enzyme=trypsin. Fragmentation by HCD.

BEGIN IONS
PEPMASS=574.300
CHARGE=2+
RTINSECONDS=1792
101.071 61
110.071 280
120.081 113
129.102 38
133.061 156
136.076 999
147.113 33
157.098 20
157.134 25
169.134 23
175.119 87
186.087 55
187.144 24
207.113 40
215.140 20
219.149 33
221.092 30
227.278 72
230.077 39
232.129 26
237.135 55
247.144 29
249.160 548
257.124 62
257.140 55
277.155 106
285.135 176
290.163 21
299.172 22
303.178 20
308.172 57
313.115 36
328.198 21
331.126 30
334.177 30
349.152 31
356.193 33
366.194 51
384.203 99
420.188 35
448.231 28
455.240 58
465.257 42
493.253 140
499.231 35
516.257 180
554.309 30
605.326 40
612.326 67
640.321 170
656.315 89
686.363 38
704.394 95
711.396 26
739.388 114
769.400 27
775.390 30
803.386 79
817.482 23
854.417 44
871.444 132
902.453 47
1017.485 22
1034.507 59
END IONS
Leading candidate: IYGQAVHFVN, 99%
Modified residues: none | Elemental formula: C54H78N14O14 | Calculated monoisotopic mass: 1146.5822 Da | Matched intensity: 69% | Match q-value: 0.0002 | Observed mass: 1146.585 Da | Cleavage: one end was not made by the enzyme
Ions assigned:
133.061 y1
232.129 y2
516.257 y4
686.363 y6
871.444 y8
1034.507 y9
277.155 b2
334.177 b3
769.400 b7
499.231 y4-NH3
854.417 y8-NH3
1017.485 y9-NH3
249.160 a2
186.087 internal GQ
219.149 internal FV-CO
221.092 internal YG
237.135 internal VH
247.144 internal FV
257.124 internal GQA
257.140 internal HF-CO
285.135 internal HF
299.172 internal QAV
308.172 internal AVH
349.152 internal YGQ
356.193 internal GQAV
384.203 internal VHF
420.188 internal YGQA
455.240 internal AVHF
101.071 immonium Q
110.071 immonium H
120.081 immonium F
136.076 immonium Y